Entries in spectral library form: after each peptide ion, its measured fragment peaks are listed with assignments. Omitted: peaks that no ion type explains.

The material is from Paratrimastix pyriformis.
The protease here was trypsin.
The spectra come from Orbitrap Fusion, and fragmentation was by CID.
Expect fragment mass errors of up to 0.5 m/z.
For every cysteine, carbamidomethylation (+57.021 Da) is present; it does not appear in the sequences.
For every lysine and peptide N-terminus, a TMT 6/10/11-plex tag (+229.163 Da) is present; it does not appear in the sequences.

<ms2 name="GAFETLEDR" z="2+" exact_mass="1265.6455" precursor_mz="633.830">
<mz_values>273.23 287.25 290.24 330.33 358.24 359.12 419.21 477.36 505.24 515.27 532.31 606.33 615.38 624.85 707.38 717.42 735.36 762.31 820.47 830.49 848.51 909.44 977.66 980.42 1074.62 1092.68</mz_values>
<intensity_values>7 9 54 6 12 3 3 6 23 2 3 22 3 47 3 8 32 7 4 7 29 12 100 8 2 92</intensity_values>
<ann>"y2-17" "b1" "y2" "a2" "b2" "b2 iso1" "y3" "a3" "b3" "y4-17" "y4" "a4" "y5-18" "parent-18^2" "a5" "b5-18" "b5" "y6" "a6" "b6-18" "b6" "y7" "b7" "y8" "b8-18" "b8"</ann>
</ms2>
Certainty: high, 99%

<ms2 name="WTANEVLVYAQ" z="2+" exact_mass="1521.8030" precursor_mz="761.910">
<mz_values>218.14 381.19 480.24 489.48 588.53 593.41 692.44 753.24 831.50 930.46 935.62 1043.68 1142.86 1305.88 1376.90</mz_values>
<intensity_values>7 41 10 7 2 12 3 15 4 15 3 29 100 35 17</intensity_values>
<ann>"y2" "y3" "y4" "a2" "b3" "y5" "y6" "parent-18^2" "b5" "b6" "y8" "b7" "b8" "b9" "b10"</ann>
</ms2>
Certainty: high, 99%

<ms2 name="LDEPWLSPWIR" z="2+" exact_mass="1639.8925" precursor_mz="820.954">
<mz_values>315.35 343.36 386.43 457.31 458.30 459.13 554.28 559.30 571.36 587.26 658.41 771.64 811.90 870.43 983.66 1036.79 1052.57 1054.74 1070.72 1165.74 1183.94 1298.83 1353.98 1466.92</mz_values>
<intensity_values>7 16 4 5 87 6 8 24 16 63 12 7 19 13 27 4 12 100 29 15 89 25 10 14</intensity_values>
<ann>"a1" "b1" "y6^2" "y3-17" "b2" "b2 iso1" "y4-17" "a3" "y4" "b3" "y5" "y6" "parent-18^2" "b5" "b6" "y8-18" "b7-18" "y8" "b7" "y9-18" "y9" "y10" "b9" "b10"</ann>
</ms2>
Certainty: high, 99%